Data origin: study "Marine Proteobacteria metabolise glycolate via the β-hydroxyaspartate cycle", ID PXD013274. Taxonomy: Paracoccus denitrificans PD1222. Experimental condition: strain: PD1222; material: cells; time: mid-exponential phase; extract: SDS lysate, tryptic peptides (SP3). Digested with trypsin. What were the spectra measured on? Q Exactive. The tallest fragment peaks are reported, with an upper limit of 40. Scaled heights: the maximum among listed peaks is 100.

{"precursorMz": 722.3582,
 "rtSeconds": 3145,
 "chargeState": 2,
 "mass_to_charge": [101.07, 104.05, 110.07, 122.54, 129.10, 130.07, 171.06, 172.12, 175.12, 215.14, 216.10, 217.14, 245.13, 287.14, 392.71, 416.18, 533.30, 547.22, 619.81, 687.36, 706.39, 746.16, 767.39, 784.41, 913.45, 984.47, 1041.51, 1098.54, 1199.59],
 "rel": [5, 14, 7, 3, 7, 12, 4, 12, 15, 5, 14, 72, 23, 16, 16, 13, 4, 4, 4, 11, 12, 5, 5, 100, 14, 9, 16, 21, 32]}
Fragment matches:
175.12	y1
687.36	y6
784.41	y7
392.71	y7²⁺
913.45	y8
984.47	y9
1041.51	y10
1098.54	y11
1199.59	y12
245.13	b2
767.39	y7-NH3
217.14	a2
215.14	IT internal
216.10	TGG internal
287.14	TGGA internal
104.05	imm(M)
Peptide: MITGGAEPPMGLNR (prob. 0.99)
Modified residues: none; Molecular formula: C60H102N18O19S2; Calculated mass: 1442.7010 Da; Precursor mass error: +0.6 ppm; Source protein: aldehyde dehydrogenase (NAD(+)) (Pden_3211, A1B6Z8); Protein positions: 350-363; Organism: Paracoccus denitrificans; Neutral mass: 1442.702 Da; Order not fixed by the main ion series: M1-I2, P9-N13